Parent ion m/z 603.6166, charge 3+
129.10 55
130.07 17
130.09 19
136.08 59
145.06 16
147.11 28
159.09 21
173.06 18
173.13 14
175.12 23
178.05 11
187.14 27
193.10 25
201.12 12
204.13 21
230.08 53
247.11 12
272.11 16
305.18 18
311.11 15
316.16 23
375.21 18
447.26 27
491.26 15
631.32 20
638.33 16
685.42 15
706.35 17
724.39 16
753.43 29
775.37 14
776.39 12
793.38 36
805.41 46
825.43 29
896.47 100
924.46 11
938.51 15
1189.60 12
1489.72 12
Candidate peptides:
  [+43.0058]-EFKNDHANTAFWTGK, probability 80%
Peak labels:
y1-H2O 129.10
y1-NH3 130.09
a1 145.06
y1 147.11
W immonium 159.09
b1 173.06
y2 204.13
y3 305.18
y4 491.26
y5 638.33
y7-NH3 793.38
y8 924.46
y13 1489.72

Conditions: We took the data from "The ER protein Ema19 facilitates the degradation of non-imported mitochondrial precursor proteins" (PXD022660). The study's record names Chlamydomonas reinhardtii and Saccharomyces cerevisiae. Sample conditions: material: cell lysate; medium: full medium with 2% glucose; extract: GFP-Trap co-immunoprecipitation, on-bead tryptic digest. The proteins underwent trypsin digestion. MS instrument: Q Exactive HF. Multiply charged fragments may be listed at their singly charged m/z, since the data were charge-deconvoluted.